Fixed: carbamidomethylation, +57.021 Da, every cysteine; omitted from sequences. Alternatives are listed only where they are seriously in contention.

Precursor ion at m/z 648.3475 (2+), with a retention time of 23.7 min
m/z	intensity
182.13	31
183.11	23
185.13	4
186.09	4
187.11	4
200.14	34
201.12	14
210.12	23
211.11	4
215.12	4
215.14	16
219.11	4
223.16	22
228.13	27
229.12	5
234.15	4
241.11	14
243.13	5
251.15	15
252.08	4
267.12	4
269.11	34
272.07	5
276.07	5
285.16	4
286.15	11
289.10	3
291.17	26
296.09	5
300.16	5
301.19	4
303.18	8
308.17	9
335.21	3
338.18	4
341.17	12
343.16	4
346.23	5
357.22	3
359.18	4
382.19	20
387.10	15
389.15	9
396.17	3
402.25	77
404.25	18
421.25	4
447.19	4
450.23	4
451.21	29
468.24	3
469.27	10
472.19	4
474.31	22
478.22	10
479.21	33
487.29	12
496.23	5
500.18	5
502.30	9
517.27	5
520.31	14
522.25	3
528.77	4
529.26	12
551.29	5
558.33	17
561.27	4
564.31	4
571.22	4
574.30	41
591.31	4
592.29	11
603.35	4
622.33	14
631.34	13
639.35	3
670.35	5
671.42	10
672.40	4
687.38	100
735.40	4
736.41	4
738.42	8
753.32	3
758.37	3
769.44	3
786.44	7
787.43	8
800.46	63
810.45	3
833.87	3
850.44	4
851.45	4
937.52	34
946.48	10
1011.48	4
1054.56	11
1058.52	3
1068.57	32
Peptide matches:
- QVMHIIGDVAGR: 99%
Molecular formula: C55H94N18O16S | Monoisotopic mass: 1294.6816 Da | Precursor mass error: -0.9 ppm | Explained intensity: 55% | Backbone bonds with an ion: 8 of 11 | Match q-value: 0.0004 | Peptide ends: one end was not made by the enzyme | Order not shown by the fragments: Q1-V2, A10-R12
Peak labels: 200.14 -> a2, 210.12 -> b2-H2O, 211.11 -> b2-NH3, 215.12 -> y2-NH3, 223.16 -> internal HI-CO, 228.13 -> b2, 241.11 -> internal MH-CO, 251.15 -> internal HI, 269.11 -> internal MH, 303.18 -> y3, 341.17 -> b3-H2O, 343.16 -> internal GDVA, 359.18 -> b3, 382.19 -> internal MHI, 402.25 -> y4, 468.24 -> a4, 469.27 -> y9(2+), 478.22 -> b4-H2O, 479.21 -> b4-NH3, 496.23 -> b4, 517.27 -> y5, 574.30 -> y6, 591.31 -> b5-H2O, 592.29 -> b5-NH3, 639.35 -> precursor-H2O(2+), 670.35 -> y7-NH3, 687.38 -> y7, 800.46 -> y8, 937.52 -> y9, 1068.57 -> y10

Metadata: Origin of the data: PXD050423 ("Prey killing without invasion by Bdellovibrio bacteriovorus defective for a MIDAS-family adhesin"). Experimental condition: organism: Escherichia coli prey with Bdellovibrio bacteriovorus predator; strain: B. bacteriovorus HD100 Δbd0875 on E. coli S17-1; material: empty bdelloplasts enriched by Percoll gradient; genotype: predator deletion of bd0875 (MIDAS adhesin). The protein sample was treated with trypsin for digestion. Run on Q Exactive, fragmented with HCD.